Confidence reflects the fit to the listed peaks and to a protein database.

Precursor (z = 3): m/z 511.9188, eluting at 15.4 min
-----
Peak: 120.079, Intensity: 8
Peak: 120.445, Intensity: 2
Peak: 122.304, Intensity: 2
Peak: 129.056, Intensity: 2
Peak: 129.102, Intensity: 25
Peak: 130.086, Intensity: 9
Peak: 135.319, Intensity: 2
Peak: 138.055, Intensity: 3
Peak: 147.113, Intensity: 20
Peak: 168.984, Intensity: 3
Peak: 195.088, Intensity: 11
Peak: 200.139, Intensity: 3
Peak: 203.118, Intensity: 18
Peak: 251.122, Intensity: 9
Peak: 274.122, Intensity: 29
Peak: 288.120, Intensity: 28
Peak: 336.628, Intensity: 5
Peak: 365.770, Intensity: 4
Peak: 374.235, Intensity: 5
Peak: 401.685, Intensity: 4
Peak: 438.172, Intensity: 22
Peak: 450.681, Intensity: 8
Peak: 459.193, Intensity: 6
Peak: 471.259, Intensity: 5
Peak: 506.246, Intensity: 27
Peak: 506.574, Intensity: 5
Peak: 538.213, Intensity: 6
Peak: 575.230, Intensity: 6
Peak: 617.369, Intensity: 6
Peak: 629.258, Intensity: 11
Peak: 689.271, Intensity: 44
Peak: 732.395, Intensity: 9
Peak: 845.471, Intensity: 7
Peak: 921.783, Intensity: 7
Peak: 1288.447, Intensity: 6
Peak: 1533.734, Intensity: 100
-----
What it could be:
* HGENHNLDKDNLK, probability 99%
Mods: none; Elemental formula: C63H100N22O23; Explained intensity: 77%; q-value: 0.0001; Source protein: Vacuolar iron transporter (VIT, Q8I5I0); Location: 34-46; Precursor neutral mass: 1532.735 Da; Residues the ladder does not order: H1-G2, E3-N4, K9-D10, N11-L12
Peak annotations:
m/z 129.10: y1-H2O
m/z 130.09: y1-NH3
m/z 147.11: y1
m/z 195.09: b2
m/z 288.12: b5^2+
m/z 336.63: b6-NH3^2+
m/z 374.24: y3
m/z 401.69: b7^2+
m/z 438.17: b4
m/z 450.68: b8-NH3^2+
m/z 459.19: b8^2+
m/z 471.26: y4-H2O
m/z 506.25: p-NH3^3+
m/z 575.23: b5
m/z 617.37: y5
m/z 629.26: b11-NH3^2+
m/z 689.27: b6
m/z 732.40: y6
m/z 845.47: y7
m/z 1533.73: p

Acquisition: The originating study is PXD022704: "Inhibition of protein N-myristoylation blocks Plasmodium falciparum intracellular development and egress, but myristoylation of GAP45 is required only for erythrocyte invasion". The sample derives from Plasmodium falciparum 3D7. Recorded for this sample: strain: 3D7; material: schizont-stage parasites (saponin-lysed infected erythrocytes); treatment: vehicle (DMSO); time: 11 hours labelling, 34 to 45 hours post-invasion; medium: RPMI 1640 with Albumax II; extract: YnMyr-labelled proteins, neutravidin enriched. Proteins were proteolysed with trypsin. MS/MS acquired on Q Exactive.